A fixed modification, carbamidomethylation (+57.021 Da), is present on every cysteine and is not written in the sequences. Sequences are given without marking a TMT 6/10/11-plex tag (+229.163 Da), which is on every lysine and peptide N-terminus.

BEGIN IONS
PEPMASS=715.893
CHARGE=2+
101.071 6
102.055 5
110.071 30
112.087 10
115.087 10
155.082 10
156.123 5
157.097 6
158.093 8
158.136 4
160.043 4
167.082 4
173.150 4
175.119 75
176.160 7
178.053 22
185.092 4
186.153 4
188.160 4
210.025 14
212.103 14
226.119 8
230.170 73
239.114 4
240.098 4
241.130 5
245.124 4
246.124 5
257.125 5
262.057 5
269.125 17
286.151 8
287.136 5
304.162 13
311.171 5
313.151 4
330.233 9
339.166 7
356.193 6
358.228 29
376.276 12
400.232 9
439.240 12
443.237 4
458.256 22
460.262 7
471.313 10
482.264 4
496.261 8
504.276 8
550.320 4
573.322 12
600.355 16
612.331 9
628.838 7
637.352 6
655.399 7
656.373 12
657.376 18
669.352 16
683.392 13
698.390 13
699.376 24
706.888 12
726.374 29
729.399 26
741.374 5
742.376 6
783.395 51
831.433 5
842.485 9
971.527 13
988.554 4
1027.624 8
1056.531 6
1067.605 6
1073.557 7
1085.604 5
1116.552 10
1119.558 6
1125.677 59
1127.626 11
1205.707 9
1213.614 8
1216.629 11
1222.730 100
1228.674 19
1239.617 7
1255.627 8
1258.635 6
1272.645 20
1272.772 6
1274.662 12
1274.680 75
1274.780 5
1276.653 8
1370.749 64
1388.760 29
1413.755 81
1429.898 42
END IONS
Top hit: QLEELERER, high, 99%
Elemental formula: C57[13C]4H104N17[15N]O21; Share of listed intensity explained: 25%; Bonds covered: 8 of 8; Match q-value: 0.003
Matched peaks: {"175.119": "y1", "304.162": "y2", "460.262": "y3", "831.433": "y6", "1073.557": "y8", "358.228": "b1", "471.313": "b2", "600.355": "b3", "729.399": "b4", "842.485": "b5", "971.527": "b6", "1127.626": "b7", "628.838": "b8^2", "158.093": "y1-NH3", "286.151": "y2-H2O", "287.136": "y2-NH3", "443.237": "y3-NH3", "1056.531": "y8-NH3", "330.233": "a1", "706.888": "precursor-H2O^2", "101.071": "immonium Q", "102.055": "immonium E", "112.087": "immonium R-NH3", "230.170": "whole tag"}

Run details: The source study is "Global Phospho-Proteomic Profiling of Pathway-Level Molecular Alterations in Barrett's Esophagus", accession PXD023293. The analysed material came from Homo sapiens. Experimental condition: material: esophageal biopsy; multiplexed: Barrett's esophagus, paired adjacent normal and non-Barrett's control biopsies. Proteolytic enzyme: trypsin. The peptides were measured on Q Exactive HF-X. Charge deconvolution was applied to those fragments whose charge was readable.